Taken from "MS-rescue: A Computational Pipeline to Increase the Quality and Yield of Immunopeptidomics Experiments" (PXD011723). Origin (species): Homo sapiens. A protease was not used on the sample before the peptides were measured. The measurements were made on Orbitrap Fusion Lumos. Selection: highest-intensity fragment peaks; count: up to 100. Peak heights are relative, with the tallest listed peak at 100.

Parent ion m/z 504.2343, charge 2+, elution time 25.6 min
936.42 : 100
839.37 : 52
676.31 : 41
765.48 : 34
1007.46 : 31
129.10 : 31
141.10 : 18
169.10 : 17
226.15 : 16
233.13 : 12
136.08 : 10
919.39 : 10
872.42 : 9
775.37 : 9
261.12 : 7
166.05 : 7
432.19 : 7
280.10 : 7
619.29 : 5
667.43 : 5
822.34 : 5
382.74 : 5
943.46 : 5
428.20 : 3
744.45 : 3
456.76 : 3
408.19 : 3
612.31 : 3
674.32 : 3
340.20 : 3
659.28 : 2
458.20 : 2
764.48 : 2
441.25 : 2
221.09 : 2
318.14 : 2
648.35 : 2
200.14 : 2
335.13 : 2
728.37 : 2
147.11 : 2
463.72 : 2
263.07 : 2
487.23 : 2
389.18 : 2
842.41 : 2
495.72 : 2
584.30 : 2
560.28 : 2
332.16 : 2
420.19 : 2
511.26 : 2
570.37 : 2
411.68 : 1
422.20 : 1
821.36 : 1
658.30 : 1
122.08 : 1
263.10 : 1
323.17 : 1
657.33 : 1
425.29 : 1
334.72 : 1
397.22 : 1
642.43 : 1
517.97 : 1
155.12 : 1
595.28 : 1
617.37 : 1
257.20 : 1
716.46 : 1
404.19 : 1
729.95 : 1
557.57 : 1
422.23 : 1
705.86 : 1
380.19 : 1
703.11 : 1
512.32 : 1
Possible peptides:
  APYGNPKNM[+15.9949] (almost certain)
Calculated mass: 1006.4542 Da
Precursor error: -0.2 ppm
Intensity explained: 74%
Backbone bonds with an ion: 7 of 8
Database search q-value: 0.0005
Protein match: Protein FAM168A (FAM168A, Q92567)
Organism: Homo sapiens
Residues the ladder does not order: N5-P6
Assignments:
| m/z | ion |
|---|---|
| 136.08 | immonium Y |
| 141.10 | a2 |
| 166.05 | y1 |
| 169.10 | b2 |
| 221.09 | int. YG |
| 226.15 | int. PK |
| 233.13 | int. PY-CO |
| 261.12 | int. PY |
| 263.07 | y2-NH3 |
| 280.10 | y2 |
| 318.14 | int. PYG |
| 332.16 | b3 |
| 335.13 | int. YGN |
| 340.20 | int. NPK |
| 389.18 | b4 |
| 397.22 | int. GNPK |
| 408.19 | y3 |
| 411.68 | y7-NH3^2 |
| 420.19 | y7^2 |
| 432.19 | int. PYGN |
| 441.25 | y4-CH4SO |
| 487.23 | y4-H2O |
| 495.72 | prec-NH3^2 |
| 612.31 | y6-CH4SO |
| 619.29 | y5 |
| 657.33 | int. PYGNPK |
| 659.28 | y6-NH3 |
| 676.31 | y6 |
| 728.37 | b7 |
| 775.37 | y7-CH4SO |
| 822.34 | y7-NH3 |
| 839.37 | y7 |
| 842.41 | b8 |
| 872.42 | y8-CH4SO |
| 919.39 | y8-NH3 |
| 936.42 | y8 |
| 1007.46 | prec |